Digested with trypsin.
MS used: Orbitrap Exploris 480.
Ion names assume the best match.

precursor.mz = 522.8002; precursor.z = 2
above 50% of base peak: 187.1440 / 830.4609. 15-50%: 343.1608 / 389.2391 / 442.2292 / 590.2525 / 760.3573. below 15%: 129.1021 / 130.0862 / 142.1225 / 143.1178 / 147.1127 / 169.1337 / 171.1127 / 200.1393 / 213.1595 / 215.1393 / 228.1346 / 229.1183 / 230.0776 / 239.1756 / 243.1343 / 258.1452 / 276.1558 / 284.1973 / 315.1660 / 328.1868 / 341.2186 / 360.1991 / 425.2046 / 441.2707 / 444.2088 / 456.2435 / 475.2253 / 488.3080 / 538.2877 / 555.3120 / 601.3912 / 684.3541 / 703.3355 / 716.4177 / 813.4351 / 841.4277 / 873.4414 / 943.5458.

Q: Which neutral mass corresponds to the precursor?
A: Computed: 1043.586 Da. Method: (m/z − 1.00728) × 2.

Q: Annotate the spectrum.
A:
a2 187.14
y7 830.46
int(IND) 343.16
y3 389.24
int(NDLV) 442.23
b2 215.14
y4 488.31
y5 601.39
y6 716.42
y2 276.16
y7-NH3 813.44
y1 147.11
int(ND) 230.08
int(IN) 228.13
int(IN-CO) 200.14
int(DLV) 328.19
y1-H2O 129.10
y2-H2O 258.15
y8 943.55
y1-NH3 130.09
int(LE) 243.13
int(LV) 213.16
b4 444.21
int(DL) 229.12
int(INDL) 456.24
int(DLVL) 441.27

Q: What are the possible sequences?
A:
1. TINDLVLEK (99%)
Probably mixed in: GLLGIDDQGR (2+), giving b2 171.11, b3 284.20, b4 341.22, y3 360.20, y4 475.23, y5 590.25, b7 684.35, y6 703.34, y7 760.36, y8 873.44